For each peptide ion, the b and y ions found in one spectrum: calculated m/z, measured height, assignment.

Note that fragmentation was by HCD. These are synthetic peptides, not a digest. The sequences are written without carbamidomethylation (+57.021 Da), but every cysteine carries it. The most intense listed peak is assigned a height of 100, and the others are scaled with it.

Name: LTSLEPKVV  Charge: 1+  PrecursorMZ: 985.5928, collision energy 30
302.171 5 b3
345.250 8 y3
415.255 3 b4
442.302 100 y4
544.298 7 b5
571.345 3 y5
769.445 4 b7
868.514 32 b8

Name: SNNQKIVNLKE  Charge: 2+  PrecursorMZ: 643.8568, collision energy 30
148.060 37 y1
202.082 33 b2
276.155 100 y2
316.125 7 b3
389.239 22 y3
444.184 19 b4
449.741 7 b8++
503.282 33 y4
506.283 4 b9++
543.319 19 y9++
570.330 11 b10++
600.341 7 y10++
602.351 22 y5
685.363 30 b6
715.435 22 y6
784.431 37 b7
843.530 26 y7
898.474 33 b8
971.588 11 y8
1011.558 74 b9

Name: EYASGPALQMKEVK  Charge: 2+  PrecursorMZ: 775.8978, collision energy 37
147.113 61 y1
246.181 49 y2
293.113 100 b2
364.150 11 b3
375.224 17 y3
503.319 51 y4
522.299 33 y9++
550.810 20 y10++
594.326 17 y11++
634.359 54 y5
762.418 43 y6
875.502 55 y7
946.539 26 y8
1043.592 63 y9
1100.613 52 y10
1187.645 55 y11
1258.682 40 y12